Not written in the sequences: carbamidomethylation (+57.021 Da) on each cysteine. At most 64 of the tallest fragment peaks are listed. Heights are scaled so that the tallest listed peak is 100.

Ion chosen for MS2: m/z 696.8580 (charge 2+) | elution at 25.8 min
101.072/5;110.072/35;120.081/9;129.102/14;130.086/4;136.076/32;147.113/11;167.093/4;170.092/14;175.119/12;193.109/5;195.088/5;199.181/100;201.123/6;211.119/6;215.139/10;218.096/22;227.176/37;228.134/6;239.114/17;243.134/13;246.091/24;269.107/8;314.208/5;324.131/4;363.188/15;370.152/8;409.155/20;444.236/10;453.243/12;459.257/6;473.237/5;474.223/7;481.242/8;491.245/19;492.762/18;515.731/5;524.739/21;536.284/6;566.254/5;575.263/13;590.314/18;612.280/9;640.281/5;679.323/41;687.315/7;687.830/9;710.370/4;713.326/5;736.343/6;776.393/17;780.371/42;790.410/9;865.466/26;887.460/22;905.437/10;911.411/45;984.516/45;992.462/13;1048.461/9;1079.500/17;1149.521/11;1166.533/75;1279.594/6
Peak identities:
147.113: y1 +K
363.188: y3 +SE
491.245: y4 +Q
590.314: y5 +V
776.393: y6 +W
905.437: y7 +E
992.462: y8 +S
1079.500: y9 +S
1166.533: y10 +S
227.176: b2 +LL
314.208: b3 +S
129.102: y1-H2O
130.086: y1-NH3
473.237: y4-H2O
474.223: y4-NH3
199.181: a2
101.072: imm. Q
Call: LLSSSEWVQSEK
ID confidence: fairly confident, 90%
Mods: none | Elemental formula: C61H97N15O22 | Theoretical neutral mass: 1391.6933 Da | From protein: Malonyl-CoA decarboxylase, mitochondrial (MLYCD, O95822) | Protein positions: 378-389 | Organism: Homo sapiens

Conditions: The sample analysed here came from Homo sapiens. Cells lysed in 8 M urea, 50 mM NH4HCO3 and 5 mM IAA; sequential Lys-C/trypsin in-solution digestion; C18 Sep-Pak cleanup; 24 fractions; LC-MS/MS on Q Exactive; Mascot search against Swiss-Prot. Recorded for this sample: run type: fraction series; strain: Hep3B; material: cells; health: hepatocellular carcinoma; method: Q Exactive, data-dependent LC-MS/MS; fraction: fraction 6. Peptide fragmentation: HCD.